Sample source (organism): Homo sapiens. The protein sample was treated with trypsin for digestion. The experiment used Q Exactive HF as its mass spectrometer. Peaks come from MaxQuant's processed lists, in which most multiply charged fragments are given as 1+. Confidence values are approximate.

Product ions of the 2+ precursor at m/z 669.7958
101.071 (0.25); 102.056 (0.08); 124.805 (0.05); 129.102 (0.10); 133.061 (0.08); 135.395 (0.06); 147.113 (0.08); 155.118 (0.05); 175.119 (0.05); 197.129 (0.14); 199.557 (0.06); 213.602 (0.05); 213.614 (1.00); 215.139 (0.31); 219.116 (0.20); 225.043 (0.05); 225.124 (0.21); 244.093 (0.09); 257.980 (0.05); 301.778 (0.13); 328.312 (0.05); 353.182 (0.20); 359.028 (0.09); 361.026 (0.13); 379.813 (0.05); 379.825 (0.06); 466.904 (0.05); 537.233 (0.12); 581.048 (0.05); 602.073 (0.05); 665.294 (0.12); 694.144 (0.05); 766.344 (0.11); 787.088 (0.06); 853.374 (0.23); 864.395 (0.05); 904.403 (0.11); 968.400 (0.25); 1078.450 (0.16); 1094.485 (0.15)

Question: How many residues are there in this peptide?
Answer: It has 11 residues.

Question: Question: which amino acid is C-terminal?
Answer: K = lysine.

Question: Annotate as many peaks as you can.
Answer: 101.071 [imm. Q], 102.056 [a1], 129.102 [y1-18], 147.113 [y1], 215.139 [a2], 225.124 [b2-18], 353.182 [b3-18], 537.233 [y4], 665.294 [y5], 766.344 [y6], 853.374 [y7], 904.403 [y8-64], 968.400 [y8], 1078.450 [y9-18]

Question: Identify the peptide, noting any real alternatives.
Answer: ELQDSTQM[Oxidation]NEK
Assignment confidence: 99%

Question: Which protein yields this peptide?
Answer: Cullin-2 (CUL2, Q13617), residues 598 to 608.